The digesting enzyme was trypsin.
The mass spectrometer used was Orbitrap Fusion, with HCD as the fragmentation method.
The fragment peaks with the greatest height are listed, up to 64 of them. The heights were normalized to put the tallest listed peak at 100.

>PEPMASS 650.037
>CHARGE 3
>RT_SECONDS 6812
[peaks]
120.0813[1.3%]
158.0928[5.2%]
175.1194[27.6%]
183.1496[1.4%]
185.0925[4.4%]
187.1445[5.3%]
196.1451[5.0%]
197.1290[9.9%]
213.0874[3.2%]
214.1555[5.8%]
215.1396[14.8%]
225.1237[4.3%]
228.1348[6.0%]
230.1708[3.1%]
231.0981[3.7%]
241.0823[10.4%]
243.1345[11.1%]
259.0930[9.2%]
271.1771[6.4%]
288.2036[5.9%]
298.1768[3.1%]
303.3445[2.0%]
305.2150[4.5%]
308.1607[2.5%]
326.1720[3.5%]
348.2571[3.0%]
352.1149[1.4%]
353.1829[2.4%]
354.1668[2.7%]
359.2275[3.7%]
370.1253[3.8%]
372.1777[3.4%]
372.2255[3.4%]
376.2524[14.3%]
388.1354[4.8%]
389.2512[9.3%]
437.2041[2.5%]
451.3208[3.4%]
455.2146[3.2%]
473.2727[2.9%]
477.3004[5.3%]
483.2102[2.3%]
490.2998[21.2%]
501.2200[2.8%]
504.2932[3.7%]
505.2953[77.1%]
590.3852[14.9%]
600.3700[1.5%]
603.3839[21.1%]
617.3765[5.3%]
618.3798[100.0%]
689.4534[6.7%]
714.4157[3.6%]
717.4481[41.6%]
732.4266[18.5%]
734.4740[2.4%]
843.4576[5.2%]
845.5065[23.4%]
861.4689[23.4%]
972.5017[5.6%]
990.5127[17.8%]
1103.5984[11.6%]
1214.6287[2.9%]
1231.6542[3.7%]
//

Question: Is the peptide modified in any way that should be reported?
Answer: Yes. Modification entry: a TMTpro tag on the N-terminus.

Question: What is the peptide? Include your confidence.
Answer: [TMTpro]-AELVQLEEEITTLR - 0.99

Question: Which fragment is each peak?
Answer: y1 (175.1194), y2 (288.2036), y3 (389.2512), y4 (490.2998), y5 (603.3839), y6 (732.4266), y7 (861.4689), y8 (990.5127), y9 (1103.5984), y10 (1231.6542), b1 (376.2524), b2 (505.2953), b3 (618.3798), b4 (717.4481), b5 (845.5065), y1-NH3 (158.0928), y2-NH3 (271.1771), y3-NH3 (372.2255), y4-NH3 (473.2727), y6-H2O (714.4157), y7-H2O (843.4576), y8-H2O (972.5017), y10-NH3 (1214.6287), b3-H2O (600.3700), a1 (348.2571), a2 (477.3004), a3 (590.3852), a4 (689.4534), int IT-CO (187.1445), int IT-H2O (197.1290), int IT (215.1396), int EL-H2O (225.1237), int VQ (228.1348), int EE-CO (231.0981), int EE-H2O (241.0823), int EL (243.1345), int EE (259.0930), int LEE-H2O (354.1668), int EEE-H2O (370.1253), int LEE (372.1777), int EEE (388.1354), int LEEE (501.2200), whole tag (305.2150)